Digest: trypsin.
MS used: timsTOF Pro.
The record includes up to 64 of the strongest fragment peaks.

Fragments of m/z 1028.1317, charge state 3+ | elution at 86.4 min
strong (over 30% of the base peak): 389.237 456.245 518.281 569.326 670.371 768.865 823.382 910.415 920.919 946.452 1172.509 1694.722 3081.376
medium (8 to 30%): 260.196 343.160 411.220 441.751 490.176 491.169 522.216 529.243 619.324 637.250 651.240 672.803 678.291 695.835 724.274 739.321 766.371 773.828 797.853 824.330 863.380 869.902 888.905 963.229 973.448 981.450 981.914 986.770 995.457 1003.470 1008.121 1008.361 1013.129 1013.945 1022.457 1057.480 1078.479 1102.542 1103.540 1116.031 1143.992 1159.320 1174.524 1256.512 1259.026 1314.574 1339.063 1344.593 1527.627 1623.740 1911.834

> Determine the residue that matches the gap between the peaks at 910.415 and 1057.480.
That is a gap of 147.065, so it matches phenylalanine (F) (residue mass 147.068).

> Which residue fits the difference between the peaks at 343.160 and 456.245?
The spacing comes out at 113.085. That corresponds to leucine or isoleucine (L/I), residue mass 113.084.

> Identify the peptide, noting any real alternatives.
LNDILTEM[Oxidation]GVTDAFSDTADFSGM[Oxidation]TEELK, probability 99%

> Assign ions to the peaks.
260.196 = y_2, 343.160 = b_3, 389.237 = y_3, 456.245 = b_4, 518.281 = y_4, 529.243 = y_9^2+, 569.326 = b_5, 619.324 = y_5, 670.371 = b_6, 672.803 = y_12^2+, 773.828 = y_14^2+, 823.382 = y_7, 910.415 = y_8, 946.452 = b_8, 981.914 = y_18-18^2+, 1003.470 = b_9, 1022.457 = precursor-17^3+, 1057.480 = y_9, 1102.542 = b_10, 1172.509 = y_10, 1344.593 = y_12, 1623.740 = b_15

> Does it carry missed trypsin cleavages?
Count: 0.

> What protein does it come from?
Serpin domain-containing protein (A0A8C2AMV3, Cyprinus carpio), residues 336 to 363; it is shared, with other genes numbering 2.

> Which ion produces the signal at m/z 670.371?
The ion at m/z 670.371 is b_6, corresponding to the first 6 residues (LNDILT), charge 1+.

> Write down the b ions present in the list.
b3, b4, b5, b6, b8, b9, b10 and b15.